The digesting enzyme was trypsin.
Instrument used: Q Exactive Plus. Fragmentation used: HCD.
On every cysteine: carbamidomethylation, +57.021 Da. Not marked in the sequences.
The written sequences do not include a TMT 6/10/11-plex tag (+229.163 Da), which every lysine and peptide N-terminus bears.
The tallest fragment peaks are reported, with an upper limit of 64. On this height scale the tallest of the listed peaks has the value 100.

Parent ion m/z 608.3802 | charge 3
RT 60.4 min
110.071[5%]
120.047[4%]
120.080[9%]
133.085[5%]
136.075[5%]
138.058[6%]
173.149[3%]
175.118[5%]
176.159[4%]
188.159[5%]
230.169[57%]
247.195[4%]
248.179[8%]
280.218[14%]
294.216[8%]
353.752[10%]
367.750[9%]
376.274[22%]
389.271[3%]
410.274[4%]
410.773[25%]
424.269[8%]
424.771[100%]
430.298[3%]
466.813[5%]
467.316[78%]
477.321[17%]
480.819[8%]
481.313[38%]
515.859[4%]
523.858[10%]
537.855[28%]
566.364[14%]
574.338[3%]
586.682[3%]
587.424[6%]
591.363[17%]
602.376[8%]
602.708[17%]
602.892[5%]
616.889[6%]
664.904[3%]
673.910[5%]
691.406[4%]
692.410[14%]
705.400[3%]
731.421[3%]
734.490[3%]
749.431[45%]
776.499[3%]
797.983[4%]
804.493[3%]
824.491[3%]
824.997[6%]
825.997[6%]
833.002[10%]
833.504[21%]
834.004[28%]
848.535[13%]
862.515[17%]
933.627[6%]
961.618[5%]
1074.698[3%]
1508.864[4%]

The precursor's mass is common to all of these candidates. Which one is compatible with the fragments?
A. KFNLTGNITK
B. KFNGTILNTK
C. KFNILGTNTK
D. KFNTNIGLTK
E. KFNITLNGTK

C (KFNILGTNTK). A count of matched b and y ions gives 12 for A, 11 for B, 19 for C, 9 for D and 12 for E.

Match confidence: confident, 99%
Matched peaks:
m/z 424.771: b3^2
m/z 230.169: intact tag
m/z 749.431: y5
m/z 481.313: b4^2
m/z 537.855: b5^2
m/z 376.274: y1
m/z 477.321: y2
m/z 602.708: p-NH3^3
m/z 862.515: y6
m/z 591.363: y3
m/z 566.364: b6^2
m/z 692.410: y4
m/z 848.535: b3
m/z 120.080: F immonium
m/z 367.750: b2^2
m/z 602.376: p-H2O^3
m/z 294.216: b1^2
m/z 587.424: b1
m/z 616.889: b7^2
m/z 933.627: a4
m/z 961.618: b4
m/z 673.910: b8^2
m/z 574.338: y3-NH3
m/z 734.490: b2
m/z 1074.698: b5
m/z 664.904: b8-H2O^2
m/z 731.421: y5-H2O